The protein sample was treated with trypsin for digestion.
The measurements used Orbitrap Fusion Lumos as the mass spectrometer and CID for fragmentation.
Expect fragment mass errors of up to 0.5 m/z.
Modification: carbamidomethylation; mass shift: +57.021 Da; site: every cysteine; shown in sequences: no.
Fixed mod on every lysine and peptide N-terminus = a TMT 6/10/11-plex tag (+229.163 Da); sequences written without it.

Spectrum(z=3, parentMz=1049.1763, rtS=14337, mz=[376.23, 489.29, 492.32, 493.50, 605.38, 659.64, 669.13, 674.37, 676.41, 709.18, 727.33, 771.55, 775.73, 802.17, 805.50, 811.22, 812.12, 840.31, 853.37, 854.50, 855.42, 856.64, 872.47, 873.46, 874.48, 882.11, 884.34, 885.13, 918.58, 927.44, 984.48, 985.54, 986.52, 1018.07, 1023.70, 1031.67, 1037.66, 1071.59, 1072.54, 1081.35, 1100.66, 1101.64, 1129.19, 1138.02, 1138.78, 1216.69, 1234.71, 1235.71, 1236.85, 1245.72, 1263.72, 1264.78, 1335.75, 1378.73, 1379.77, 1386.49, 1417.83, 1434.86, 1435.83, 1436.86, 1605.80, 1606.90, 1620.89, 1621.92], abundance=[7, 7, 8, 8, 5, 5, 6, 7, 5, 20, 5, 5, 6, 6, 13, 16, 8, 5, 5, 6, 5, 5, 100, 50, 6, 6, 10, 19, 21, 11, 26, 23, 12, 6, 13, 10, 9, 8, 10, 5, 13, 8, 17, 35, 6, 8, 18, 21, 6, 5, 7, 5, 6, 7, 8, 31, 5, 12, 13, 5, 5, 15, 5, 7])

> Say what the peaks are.
m/z 376.23: y3 +SNR
m/z 489.29: y4 +I
m/z 674.37: y6 +GQ
m/z 872.47: y8 +PT
m/z 985.54: y9 +L
m/z 1100.66: y10 +D
m/z 1263.72: y11 +Y
m/z 1378.73: y12 +D
m/z 984.48: b6
m/z 1071.59: b7 +S
m/z 1234.71: b8 +Y
m/z 1335.75: b9 +T
m/z 1434.86: b10 +V
m/z 1620.89: b12 +DA
m/z 811.22: b12++
m/z 884.34: b13++ +F
m/z 1023.70: b15++ +DY
m/z 1245.72: y11-H2O
m/z 1216.69: b8-H2O
m/z 1138.02: y20++ or b17++
m/z 873.46: y8 iso1
m/z 986.52: y9 iso1
m/z 1101.64: y10 iso1
m/z 1264.78: y11 iso1
m/z 1435.83: b10 iso1
m/z 1621.92: b12 iso1

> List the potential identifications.
#1 YYIDSLSYTVDAFDYDLPTGQISNR - very strong, 99%